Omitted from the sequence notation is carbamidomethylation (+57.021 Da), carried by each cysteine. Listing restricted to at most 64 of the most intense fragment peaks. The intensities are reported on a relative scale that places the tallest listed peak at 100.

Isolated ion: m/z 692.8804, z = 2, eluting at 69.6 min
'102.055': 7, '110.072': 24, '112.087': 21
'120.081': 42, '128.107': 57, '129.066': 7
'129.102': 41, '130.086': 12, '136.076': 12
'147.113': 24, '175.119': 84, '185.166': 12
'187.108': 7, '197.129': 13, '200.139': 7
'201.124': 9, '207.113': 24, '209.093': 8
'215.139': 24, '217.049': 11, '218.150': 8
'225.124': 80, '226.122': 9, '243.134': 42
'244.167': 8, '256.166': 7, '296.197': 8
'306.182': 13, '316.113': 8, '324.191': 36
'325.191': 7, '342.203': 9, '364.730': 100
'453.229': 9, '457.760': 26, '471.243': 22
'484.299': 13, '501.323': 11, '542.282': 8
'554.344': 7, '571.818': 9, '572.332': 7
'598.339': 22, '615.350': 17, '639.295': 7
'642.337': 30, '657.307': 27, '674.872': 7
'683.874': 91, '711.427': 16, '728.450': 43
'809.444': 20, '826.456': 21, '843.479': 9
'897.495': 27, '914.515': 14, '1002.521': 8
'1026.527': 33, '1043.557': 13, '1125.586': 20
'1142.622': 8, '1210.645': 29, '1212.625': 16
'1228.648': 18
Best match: (+42.01)-LSVEADINGLRR (90%)
Mods: acetylation on the N-terminus
Molecular formula: C58H101N19O20
Monoisotopic mass: 1383.7470 Da
Mass error: -0.6 ppm
Bond coverage: 7 of 11
Protein: Keratin, type I cytoskeletal 17 (KRT17, Q04695)
Taxon: Homo sapiens
Observed mass: 1383.746 Da
Order not shown by the fragments: L1-S2, I7-N8, G9-R11
Fragment matches:
175.12  y1
501.32  y4
728.45  y6
364.73  y6 2+
843.48  y7
914.52  y8
457.76  y8 2+
1043.56  y9
1142.62  y10
571.82  y10 2+
243.13  b2
342.20  b3
471.24  b4
542.28  b5
657.31  b6
1210.65  b11
484.30  y4-NH3
598.34  y5-NH3
711.43  y6-NH3
826.46  y7-NH3
897.50  y8-NH3
1026.53  y9-NH3
1125.59  y10-NH3
1212.63  y11-NH3
225.12  b2-H2O
324.19  b3-H2O
453.23  b4-H2O
639.30  b6-H2O
128.11  a1
215.14  a2
683.87  parent-H2O 2+
187.11  int(SV)
316.11  int(EAD)
102.06  imm(E)
112.09  imm(R-NH3)

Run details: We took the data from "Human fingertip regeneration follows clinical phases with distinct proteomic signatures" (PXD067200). The sample analysed here came from Homo sapiens. Human fingertip amputations were treated with a silicone finger cap with a reservoir from which wound fluid was collected at regular intervals during regeneration. Wound fluid proteomes were profiled by gel-based LC-MS/MS to characterize four clinically defined regeneration phases (coagulation, hypergranulation, proliferation, epithelialization). Each wound fluid sample was separated on a gel and cut into several regions that were measured separately. Digestion protease: trypsin. The instrument in this experiment was Q Exactive HF.